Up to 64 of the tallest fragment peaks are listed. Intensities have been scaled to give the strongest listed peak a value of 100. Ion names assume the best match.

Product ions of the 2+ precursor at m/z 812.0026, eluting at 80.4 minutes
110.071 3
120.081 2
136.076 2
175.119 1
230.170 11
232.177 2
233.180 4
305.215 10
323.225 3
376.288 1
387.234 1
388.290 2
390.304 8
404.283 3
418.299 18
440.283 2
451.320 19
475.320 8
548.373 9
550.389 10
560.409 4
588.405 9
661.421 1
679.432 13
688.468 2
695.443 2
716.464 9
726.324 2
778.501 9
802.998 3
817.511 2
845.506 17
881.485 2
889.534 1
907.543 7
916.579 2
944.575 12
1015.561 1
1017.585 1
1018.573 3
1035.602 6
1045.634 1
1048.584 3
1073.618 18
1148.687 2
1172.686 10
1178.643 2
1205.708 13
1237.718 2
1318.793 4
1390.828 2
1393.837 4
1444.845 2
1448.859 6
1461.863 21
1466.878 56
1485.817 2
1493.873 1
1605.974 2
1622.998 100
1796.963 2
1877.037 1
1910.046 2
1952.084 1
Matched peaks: 451.320: y1, 550.389: y2, 679.432: y3, 778.501: y4, 907.543: y5, 1035.602: y6, 1148.687: y7, 1205.708: y8, 418.299: b1, 475.320: b2, 588.405: b3, 716.464: b4, 845.506: b5, 944.575: b6, 1073.618: b7, 1172.686: b8, 661.421: y3-18, 889.534: y5-18, 1017.585: y6-18, 1018.573: y6-17, 390.304: a1, 560.409: a3, 688.468: a4, 817.511: a5, 916.579: a6, 802.998: precursor-18(2+), 1622.998: precursor, 305.215: tag ion
First choice: (+304.21)-IGLQEVEVK(+304.21)
Reliability: 99%
Mods: a TMTpro tag on the N-terminus and a TMTpro tag on K9
Molecular formula: C61[13C]14H129N13[15N]4O21
Error: +0.4 ppm
Matched intensity: 65%
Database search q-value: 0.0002
Measured neutral mass: 1621.991 Da
Residues the ladder does not order: none

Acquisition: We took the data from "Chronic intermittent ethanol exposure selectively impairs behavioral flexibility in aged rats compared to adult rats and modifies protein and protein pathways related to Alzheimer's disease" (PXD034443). The biological material was derived from Rattus norvegicus. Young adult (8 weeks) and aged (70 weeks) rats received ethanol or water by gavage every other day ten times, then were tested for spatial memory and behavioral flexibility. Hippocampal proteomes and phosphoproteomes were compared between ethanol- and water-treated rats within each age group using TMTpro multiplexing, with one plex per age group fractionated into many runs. The sample: material: hippocampus; time: young adult (8 weeks old at start); tmt mix: ethanol gavage and water gavage rats; fraction: 3. Cleaved with trypsin. Instrument used: Q Exactive HF.